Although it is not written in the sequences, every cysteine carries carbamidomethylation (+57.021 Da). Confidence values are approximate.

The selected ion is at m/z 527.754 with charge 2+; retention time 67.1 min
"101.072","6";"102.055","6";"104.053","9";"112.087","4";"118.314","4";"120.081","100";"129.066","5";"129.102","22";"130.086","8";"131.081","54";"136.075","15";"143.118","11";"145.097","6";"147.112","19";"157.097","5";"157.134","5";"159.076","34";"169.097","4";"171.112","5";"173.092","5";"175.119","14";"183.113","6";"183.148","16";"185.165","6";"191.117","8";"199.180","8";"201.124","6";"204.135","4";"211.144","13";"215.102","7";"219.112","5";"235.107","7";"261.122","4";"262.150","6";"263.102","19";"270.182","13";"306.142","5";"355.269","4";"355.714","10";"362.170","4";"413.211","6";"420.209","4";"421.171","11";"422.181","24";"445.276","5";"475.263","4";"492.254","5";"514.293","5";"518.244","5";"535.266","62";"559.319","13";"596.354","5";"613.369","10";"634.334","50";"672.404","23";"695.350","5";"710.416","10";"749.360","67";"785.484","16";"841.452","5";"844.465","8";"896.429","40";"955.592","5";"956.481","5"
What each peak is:
y1 175.119
y2 262.150
y3 422.181
y4 535.266
y5 634.334
y6 749.360
y7 896.429
b2 159.076
b3 306.142
b4 421.171
y4-NH3 518.244
a2 131.081
internal AF-CO 191.117
internal DV 215.102
internal AF 219.112
internal FD-CO 235.107
internal FD 263.102
internal FDV 362.170
immonium R-NH3 112.087
immonium F 120.081
Best candidate: SAFDVLCSR, secure, 99%
Cleavages seen: 7 of 8; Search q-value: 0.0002; From protein: Uncharacterized protein (AXG93_3524s1170, A0A176WU26)

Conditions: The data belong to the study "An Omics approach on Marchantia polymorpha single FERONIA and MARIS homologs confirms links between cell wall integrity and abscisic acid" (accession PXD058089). The sample is from Marchantia polymorpha. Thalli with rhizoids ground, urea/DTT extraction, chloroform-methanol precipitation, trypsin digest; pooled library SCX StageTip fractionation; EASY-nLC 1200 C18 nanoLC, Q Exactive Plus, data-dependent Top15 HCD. Sample conditions: run type: fraction series; material: thallus with rhizoids; pooled conditions: Tak-1, Tak-2, Mpfer-1, Mpmri-1; extract: strong cation exchange fractionation; fraction: SCX fraction 6. The protease here was trypsin. Instrument and fragmentation method: Q Exactive Plus, HCD.